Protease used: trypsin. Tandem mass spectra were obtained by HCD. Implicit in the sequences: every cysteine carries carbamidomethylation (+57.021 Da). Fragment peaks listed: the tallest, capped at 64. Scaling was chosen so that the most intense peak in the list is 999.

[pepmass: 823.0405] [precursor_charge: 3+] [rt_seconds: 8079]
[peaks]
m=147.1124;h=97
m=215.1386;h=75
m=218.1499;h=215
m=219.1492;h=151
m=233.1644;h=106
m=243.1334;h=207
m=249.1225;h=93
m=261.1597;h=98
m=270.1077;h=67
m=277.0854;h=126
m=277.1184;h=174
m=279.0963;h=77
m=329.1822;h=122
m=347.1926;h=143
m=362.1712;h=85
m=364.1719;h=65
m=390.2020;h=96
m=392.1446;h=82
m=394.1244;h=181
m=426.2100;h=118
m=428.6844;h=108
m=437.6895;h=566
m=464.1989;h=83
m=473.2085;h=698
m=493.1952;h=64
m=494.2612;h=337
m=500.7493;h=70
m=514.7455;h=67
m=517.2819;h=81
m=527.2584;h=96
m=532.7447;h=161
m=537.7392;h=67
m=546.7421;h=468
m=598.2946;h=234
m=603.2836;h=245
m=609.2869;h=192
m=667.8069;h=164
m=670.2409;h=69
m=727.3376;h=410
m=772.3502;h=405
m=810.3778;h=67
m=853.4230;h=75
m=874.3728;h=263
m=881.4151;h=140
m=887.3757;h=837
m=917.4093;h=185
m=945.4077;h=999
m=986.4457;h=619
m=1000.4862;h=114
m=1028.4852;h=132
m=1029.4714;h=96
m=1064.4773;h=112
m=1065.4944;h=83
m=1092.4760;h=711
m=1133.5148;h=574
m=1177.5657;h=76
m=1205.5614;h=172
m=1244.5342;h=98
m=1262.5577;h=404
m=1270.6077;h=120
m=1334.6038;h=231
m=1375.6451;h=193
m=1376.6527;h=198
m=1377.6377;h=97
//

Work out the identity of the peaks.
147.1124 = y1 | 218.1499 = y2 | 347.1926 = y3 | 494.2612 = y4 | 609.2869 = y5 | 772.3502 = y6 | 887.3757 = y7 | 986.4457 = y8 | 1133.5148 = y9 | 1262.5577 = y10 | 1375.6451 = y11 | 426.2100 = b4 | 527.2584 = b5 | 598.2946 = b6 | 727.3376 = b7 | 364.1719 = b7++ | 874.3728 = b8 | 437.6895 = b8++ | 945.4077 = b9 | 473.2085 = b9++ | 1092.4760 = b10 | 546.7421 = b10++ | 1205.5614 = b11 | 603.2836 = b11++ | 1334.6038 = b12 | 667.8069 = b12++ | 329.1822 = y3-H2O | 810.3778 = b8-CH4SO | 428.6844 = b8-H2O++ | 881.4151 = b9-CH4SO | 464.1989 = b9-H2O++ | 1028.4852 = b10-CH4SO | 537.7392 = b10-H2O++ | 1270.6077 = b12-CH4SO | 917.4093 = a9 | 1064.4773 = a10 | 1177.5657 = a11 | 215.1386 = int. LE-CO | 233.1644 = int. FL-CO | 243.1334 = int. LE | 249.1225 = int. EF-CO | 261.1597 = int. FL | 270.1077 = int. PGD | 277.0854 = int. EM[Oxidation] | 277.1184 = int. EF | 279.0963 = int. DY | 362.1712 = int. FVD | 390.2020 = int. FLE | 392.1446 = int. DFE | 394.1244 = int. DYD | 493.1952 = int. VDYD | 1376.6527 = y11 13C

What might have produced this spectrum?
{"RPGDTAEM[Oxidation]AFLEFVDYDFEAK": 0.99}

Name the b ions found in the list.
b4, b5, b6, b7, b8, b9, b10, b11 and b12.

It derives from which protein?
Large ribosomal subunit protein bL17 (rplQ, Q6MJ37, Bdellovibrio bacteriovorus), residues 104 to 124.